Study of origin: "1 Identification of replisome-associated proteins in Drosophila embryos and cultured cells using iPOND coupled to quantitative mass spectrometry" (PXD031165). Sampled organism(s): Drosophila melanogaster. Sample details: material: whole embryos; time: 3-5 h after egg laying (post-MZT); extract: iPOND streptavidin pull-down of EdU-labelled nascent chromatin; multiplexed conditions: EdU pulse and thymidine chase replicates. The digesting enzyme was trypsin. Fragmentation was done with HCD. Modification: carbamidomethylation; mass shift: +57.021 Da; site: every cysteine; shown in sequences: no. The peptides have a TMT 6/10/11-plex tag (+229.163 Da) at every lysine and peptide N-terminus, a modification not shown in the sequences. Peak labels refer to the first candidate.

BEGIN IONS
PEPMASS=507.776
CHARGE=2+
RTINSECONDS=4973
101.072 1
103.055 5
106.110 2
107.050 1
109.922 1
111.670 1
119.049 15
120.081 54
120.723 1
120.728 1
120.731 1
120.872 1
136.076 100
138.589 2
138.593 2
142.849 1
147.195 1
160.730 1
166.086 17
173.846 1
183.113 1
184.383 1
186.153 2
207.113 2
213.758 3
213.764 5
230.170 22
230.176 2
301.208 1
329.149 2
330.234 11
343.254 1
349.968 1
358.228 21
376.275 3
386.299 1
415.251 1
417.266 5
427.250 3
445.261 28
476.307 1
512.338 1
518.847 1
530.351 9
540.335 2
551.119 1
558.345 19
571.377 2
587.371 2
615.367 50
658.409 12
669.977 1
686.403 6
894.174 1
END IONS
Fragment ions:
ion	m/z
y(1) +F	166.086
y(2) +Y	329.149
b(1) +Q	358.228
b(2) +S	445.261
b(3) +L	558.345
b(4) +G	615.367
b(5) +A	686.403
b(2)-H2O	427.250
b(3)-H2O	540.335
a(1)	330.234
a(2)	417.266
a(3)	530.351
a(4)	587.371
a(5)	658.409
Imm-Q	101.072
Imm-F	120.081
Imm-Y	136.076
whole tag	230.170
Candidates:
1. QSLGAYF | 98%
Modifications: only the fixed ones | Explained intensity: 83% | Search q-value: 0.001 | Protein match: Probable 26S proteasome non-ATPase regulatory subunit 3 (Rpn3, P25161) | Residues: 316-322 | Taxon: Drosophila melanogaster | Peptide ends: one end was not made by the enzyme | Order not shown by the fragments: none